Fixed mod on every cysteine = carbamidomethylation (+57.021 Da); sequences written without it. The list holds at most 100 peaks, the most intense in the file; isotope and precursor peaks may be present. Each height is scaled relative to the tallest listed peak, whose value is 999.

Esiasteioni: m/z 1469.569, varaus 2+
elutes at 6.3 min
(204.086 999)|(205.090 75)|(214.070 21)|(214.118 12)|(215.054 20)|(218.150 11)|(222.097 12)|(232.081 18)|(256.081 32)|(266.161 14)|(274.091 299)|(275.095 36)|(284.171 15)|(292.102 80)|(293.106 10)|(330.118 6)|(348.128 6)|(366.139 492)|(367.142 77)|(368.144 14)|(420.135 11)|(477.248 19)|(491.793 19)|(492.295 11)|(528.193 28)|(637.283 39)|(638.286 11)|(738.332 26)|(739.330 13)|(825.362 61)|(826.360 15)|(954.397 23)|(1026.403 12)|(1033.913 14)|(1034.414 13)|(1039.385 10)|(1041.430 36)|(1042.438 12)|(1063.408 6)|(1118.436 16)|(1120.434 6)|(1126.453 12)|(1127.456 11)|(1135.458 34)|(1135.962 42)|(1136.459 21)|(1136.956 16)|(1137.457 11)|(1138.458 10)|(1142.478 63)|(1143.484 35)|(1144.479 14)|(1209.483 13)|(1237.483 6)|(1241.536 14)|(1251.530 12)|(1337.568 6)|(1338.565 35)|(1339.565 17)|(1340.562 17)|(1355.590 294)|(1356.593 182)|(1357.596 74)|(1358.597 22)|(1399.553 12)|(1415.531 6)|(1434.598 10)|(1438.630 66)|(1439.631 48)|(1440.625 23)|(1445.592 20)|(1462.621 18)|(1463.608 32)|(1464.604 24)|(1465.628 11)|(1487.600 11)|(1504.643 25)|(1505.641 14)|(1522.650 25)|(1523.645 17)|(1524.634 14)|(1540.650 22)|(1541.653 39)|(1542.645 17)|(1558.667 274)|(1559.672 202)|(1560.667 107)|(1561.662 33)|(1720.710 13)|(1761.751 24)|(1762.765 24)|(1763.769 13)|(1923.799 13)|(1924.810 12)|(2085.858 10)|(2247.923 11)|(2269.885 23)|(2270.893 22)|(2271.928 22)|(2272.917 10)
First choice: NVTSESTCCVAK carrying about 1582 Da of N-glycan of unsettled composition, taking the precursor as the M+1 isotope peak - 90%
Neutral mass: 2937.123 Da
Peak labels:
  204.086 HexNAc
  205.090 HexNAc 13C
  214.118 b2
  218.150 y2
  366.139 HexHexNAc
  367.142 HexHexNAc 13C
  368.144 HexHexNAc 13C2
  420.135 CCV internal
  477.248 y4
  528.193 Hex2HexNAc
  637.283 y5
  638.286 y5 13C
  738.332 y6
  739.330 y6 13C
  825.362 y7
  826.360 y7 13C
  954.397 y8
  1041.430 y9
  1042.438 y9 13C
  1142.478 y10
  1143.484 y10 13C
  1144.479 y10 13C2
  1209.483 b11
  1241.536 y11
  1355.590 Y0
  1356.593 Y0 13C
  1357.596 Y0 13C2
  1358.597 Y0 13C3
  1558.667 Y1
  1559.672 Y1 13C
  1560.667 Y1 13C2
  1561.662 Y1 13C3
  1761.751 Y2
  1762.765 Y2 13C
  1763.769 Y2 13C2
  1923.799 Y3
  1924.810 Y3 13C
  2085.858 Y4
  2247.923 Y5

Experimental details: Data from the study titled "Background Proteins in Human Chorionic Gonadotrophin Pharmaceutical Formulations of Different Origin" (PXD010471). The sample under study is from Homo sapiens. The study surveys proteins other than human chorionic gonadotrophin in commercial hCG pharmaceutical formulations. Several batches of urine-derived products and one recombinant product were digested and analysed by shotgun proteomics to identify contaminating urinary proteins. Protease: trypsin. Setup: Q Exactive, HCD.